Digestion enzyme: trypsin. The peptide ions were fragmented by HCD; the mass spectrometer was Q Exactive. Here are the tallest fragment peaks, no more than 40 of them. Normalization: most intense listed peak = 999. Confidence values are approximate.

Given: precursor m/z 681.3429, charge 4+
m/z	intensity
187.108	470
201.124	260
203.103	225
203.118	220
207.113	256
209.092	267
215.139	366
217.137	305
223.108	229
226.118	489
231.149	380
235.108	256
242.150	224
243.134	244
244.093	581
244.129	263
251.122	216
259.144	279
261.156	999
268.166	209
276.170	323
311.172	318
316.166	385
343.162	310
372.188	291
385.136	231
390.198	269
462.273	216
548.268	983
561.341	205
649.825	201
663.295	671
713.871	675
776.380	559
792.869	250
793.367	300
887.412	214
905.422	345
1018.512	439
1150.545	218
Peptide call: KFSVVDQEKIDHFMLELDGTENK (0.99)
Modifications: none
Precursor mass error: +3.9 ppm
Share of listed intensity explained: 65%
Annotation:
y(2): 261.156
y(3): 390.198
y(5): 548.268
y(6): 663.295
y(7): 776.380
y(8): 905.422
y(9): 1018.512
b(2): 276.170
b(4): 462.273
b(5): 561.341
b(12)++: 713.871
y(2)-NH3: 244.129
y(3)-H2O: 372.188
y(8)-H2O: 887.412
b(2)-NH3: 259.144
SV internal: 187.108
FS-CO internal: 207.113
LE-CO internal: 215.139
FS internal: 235.108
LE internal: 243.134
DQ internal: 244.093
VDQ internal: 343.162